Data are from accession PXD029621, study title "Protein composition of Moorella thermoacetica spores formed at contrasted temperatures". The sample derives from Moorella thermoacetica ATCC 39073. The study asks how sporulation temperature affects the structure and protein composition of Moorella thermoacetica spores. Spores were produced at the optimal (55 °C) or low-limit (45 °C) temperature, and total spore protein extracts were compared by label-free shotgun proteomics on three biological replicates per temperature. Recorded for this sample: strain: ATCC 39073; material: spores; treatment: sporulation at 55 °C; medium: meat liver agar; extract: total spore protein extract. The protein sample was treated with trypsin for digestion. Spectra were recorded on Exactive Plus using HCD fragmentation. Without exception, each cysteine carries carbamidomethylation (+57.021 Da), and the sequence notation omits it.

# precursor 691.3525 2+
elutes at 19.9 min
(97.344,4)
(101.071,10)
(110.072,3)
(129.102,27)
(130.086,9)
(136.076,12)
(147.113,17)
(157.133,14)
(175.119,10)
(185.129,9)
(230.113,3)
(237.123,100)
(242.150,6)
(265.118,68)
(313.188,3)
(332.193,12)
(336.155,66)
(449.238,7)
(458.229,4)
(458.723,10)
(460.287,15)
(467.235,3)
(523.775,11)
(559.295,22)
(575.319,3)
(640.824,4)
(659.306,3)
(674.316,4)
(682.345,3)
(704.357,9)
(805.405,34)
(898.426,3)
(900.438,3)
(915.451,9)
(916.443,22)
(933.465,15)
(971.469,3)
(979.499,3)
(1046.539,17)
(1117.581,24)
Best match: TYALQTEDKNAK (prob. 0.99)
Modifications: none
Chemical formula: C59H96N16O22
Calculated monoisotopic mass: 1380.6885 Da
Share of listed intensity explained: 94%
Measured neutral mass: 1380.690 Da
Interpreted peaks: imm(Q) = 101.071 | y1-H2O = 129.102 | y1-NH3 = 130.086 | imm(Y) = 136.076 | y1 = 147.113 | AL-CO internal = 157.133 | AL internal = 185.129 | QT internal = 230.113 | a2 = 237.123 | LQ internal = 242.150 | b2 = 265.118 | ALQ internal = 313.188 | y3 = 332.193 | b3 = 336.155 | b4 = 449.238 | y8-H2O(2+) = 458.229 | y8-NH3(2+) = 458.723 | y4 = 460.287 | y8(2+) = 467.235 | y9(2+) = 523.775 | y10(2+) = 559.295 | y5 = 575.319 | y11(2+) = 640.824 | prec-H2O(2+) = 682.345 | y6 = 704.357 | y7 = 805.405 | y8-H2O = 915.451 | y8-NH3 = 916.443 | y8 = 933.465 | y9 = 1046.539 | y10 = 1117.581